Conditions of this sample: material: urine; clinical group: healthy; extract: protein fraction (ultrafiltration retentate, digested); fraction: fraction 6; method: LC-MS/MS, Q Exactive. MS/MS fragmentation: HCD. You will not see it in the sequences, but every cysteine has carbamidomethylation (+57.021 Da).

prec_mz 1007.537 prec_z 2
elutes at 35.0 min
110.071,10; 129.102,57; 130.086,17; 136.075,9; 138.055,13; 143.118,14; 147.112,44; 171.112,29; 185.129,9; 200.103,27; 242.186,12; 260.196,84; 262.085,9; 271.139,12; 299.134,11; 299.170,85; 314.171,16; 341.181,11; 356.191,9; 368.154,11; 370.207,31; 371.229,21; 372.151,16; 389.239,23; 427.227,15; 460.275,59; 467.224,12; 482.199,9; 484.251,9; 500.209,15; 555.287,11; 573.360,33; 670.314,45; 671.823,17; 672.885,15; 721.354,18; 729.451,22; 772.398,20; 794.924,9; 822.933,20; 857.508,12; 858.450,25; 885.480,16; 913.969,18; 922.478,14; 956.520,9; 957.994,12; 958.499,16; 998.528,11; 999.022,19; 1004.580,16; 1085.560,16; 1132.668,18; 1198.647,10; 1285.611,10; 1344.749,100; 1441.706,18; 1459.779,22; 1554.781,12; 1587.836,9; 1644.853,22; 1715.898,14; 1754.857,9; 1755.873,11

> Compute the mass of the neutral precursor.
Neutral mass: 2013.059 Da; formula: (m/z − 1.00728) × 2.

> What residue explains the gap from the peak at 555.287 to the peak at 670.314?
With a residue mass of 115.027, aspartate (D) matches the gap of 115.027.

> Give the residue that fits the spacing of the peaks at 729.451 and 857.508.
The gap amounts to 128.057; the matching residue is glutamine (Q) at residue mass 128.059.

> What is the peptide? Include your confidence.
VAQAGGADPDKFQGVIAELK - 99%

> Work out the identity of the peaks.
| m/z | ion |
|---|---|
| 129.102 | y1-H2O |
| 130.086 | y1-NH3 |
| 143.118 | a2 |
| 147.112 | y1 |
| 171.112 | b2 |
| 185.129 | int IA |
| 200.103 | int AQ |
| 242.186 | y2-H2O |
| 260.196 | y2 |
| 271.139 | int AQA |
| 299.170 | b3 |
| 314.171 | int IAE |
| 341.181 | int PDK |
| 370.207 | b4 |
| 371.229 | y3-H2O |
| 389.239 | y3 |
| 427.227 | b5 |
| 460.275 | y4 |
| 467.224 | b6-NH3 |
| 484.251 | b6 |
| 555.287 | b7 |
| 573.360 | y5 |
| 670.314 | b8 |
| 671.823 | b14^2 |
| 672.885 | y12^2 |
| 721.354 | b15^2 |
| 729.451 | y7 |
| 822.933 | y16^2 |
| 857.508 | y8 |
| 858.450 | y17^2 |
| 913.969 | y18-NH3^2 |
| 922.478 | y18^2 |
| 957.994 | y19^2 |
| 958.499 | y19^2+i |
| 998.528 | precursor-H2O^2 |
| 999.022 | precursor-NH3^2 |
| 1004.580 | y9 |
| 1132.668 | y10 |
| 1285.611 | b13 |
| 1344.749 | y12 |
| 1441.706 | b15 |
| 1459.779 | y13 |
| 1554.781 | b16 |
| 1587.836 | y15 |
| 1644.853 | y16 |
| 1715.898 | y17 |
| 1754.857 | b18 |
| 1755.873 | b18+i |

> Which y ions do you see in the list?
y1, y2, y3, y4, y5, y7, y8, y9, y10, y12, y13, y15, y16, y17, y18 and y19.